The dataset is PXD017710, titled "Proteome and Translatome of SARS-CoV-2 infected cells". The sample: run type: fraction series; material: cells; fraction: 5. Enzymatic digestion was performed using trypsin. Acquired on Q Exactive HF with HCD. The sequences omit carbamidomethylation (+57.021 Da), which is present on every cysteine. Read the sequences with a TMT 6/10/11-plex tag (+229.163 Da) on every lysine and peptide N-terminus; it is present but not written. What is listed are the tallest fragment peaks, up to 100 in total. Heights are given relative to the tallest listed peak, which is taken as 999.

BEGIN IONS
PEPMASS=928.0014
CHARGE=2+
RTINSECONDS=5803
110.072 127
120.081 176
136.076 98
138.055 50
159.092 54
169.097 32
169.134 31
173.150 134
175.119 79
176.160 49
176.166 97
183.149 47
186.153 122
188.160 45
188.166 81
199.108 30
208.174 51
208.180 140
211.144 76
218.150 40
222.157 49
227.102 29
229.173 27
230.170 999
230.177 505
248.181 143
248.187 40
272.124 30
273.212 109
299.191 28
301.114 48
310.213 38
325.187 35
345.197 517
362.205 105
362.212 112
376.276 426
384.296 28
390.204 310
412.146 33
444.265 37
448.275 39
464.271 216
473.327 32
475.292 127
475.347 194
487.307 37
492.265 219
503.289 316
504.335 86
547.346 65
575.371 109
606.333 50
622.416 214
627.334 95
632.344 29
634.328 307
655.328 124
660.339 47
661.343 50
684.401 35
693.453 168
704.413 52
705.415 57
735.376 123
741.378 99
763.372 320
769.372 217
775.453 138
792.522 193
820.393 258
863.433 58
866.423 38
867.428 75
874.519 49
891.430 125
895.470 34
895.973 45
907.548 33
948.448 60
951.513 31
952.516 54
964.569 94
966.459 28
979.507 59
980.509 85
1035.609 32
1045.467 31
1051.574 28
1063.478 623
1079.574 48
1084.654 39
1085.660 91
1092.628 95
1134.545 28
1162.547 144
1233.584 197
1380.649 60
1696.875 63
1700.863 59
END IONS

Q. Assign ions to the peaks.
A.
  376.276 y1
  475.347 y2
  622.416 y3
  693.453 y4
  792.522 y5
  907.548 y6
  964.569 y7
  1035.609 y8
  1092.628 y9
  390.204 b1
  503.289 b2
  634.328 b3
  763.372 b4
  820.393 b5
  891.430 b6
  948.448 b7
  1063.478 b8
  1162.547 b9
  1233.584 b10
  1380.649 b11
  1045.467 b8-18
  362.205 a1
  475.292 a2
  606.333 a3
  735.376 a4
  863.433 a6
  1134.545 a9
  272.124 internal GDV
  301.114 internal GAGD
  120.081 Imm-F
  230.170 intact tag

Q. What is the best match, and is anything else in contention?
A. CLMEGAGDVAFVK
Probability correct: 0.99

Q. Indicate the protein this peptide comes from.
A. Serotransferrin (TF, Q29443, Bos taurus), residues 217 to 229.

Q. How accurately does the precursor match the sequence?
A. Compared with the calculated m/z (927.9965), the error amounts to +5.2 ppm.